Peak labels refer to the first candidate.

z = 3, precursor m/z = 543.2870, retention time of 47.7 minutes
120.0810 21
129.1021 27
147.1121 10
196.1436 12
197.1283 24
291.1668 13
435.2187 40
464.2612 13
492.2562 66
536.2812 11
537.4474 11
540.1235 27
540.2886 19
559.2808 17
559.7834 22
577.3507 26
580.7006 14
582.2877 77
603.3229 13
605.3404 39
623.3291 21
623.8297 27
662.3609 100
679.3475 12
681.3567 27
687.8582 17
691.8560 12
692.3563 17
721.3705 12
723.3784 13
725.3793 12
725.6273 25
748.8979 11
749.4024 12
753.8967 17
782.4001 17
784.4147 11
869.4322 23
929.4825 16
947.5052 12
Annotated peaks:
ion	m/z
y1 +K	147.1121
y3 +SG	291.1668
y5 +GS	435.2187
y6 +F	582.2877
y7 +V	681.3567
y8 +T	782.4001
y9 +S	869.4322
b4	492.2562
b5 +I	605.3404
b6 +G	662.3609
y1-H2O	129.1021
y14-H2O^2+	691.8560
b9-H2O	929.4825
a4	464.2612
imm(F)	120.0810
y14-H2O^2+ M+1	692.3563
Candidate peptides:
- RATYIGPSTVFGSSGK, near certain
Calculated mass: 1626.8366 Da
Explained intensity: 57%
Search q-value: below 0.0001
Species: Mus musculus
Observed mass: 1626.839 Da
Order taken from the database: R1-Y4, G12-S13, S14-G15

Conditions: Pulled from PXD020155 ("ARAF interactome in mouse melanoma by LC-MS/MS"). The biological source of the sample is Mus musculus. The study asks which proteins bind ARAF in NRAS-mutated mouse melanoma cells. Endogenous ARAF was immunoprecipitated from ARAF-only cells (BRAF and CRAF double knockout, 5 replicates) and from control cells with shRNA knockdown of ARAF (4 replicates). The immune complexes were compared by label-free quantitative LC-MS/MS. NP40 lysis; anti-ARAF immunoprecipitation with protein-A magnetic beads; on-bead trypsin/LysC digestion; C18 StageTip desalting; nanoLC on a 50 cm C18 column; Q Exactive HF-X, data-dependent top-20 HCD, label-free. Recorded for this sample: strain: NRAS-mutated mouse melanoma cells; material: cultured melanoma cells; medium: HAM F-12 with 10% fetal bovine serum; extract: anti-ARAF immunoprecipitation, on-bead tryptic digest. Protease: trypsin. Fragment spectra were generated by HCD and measured on Q Exactive HF-X.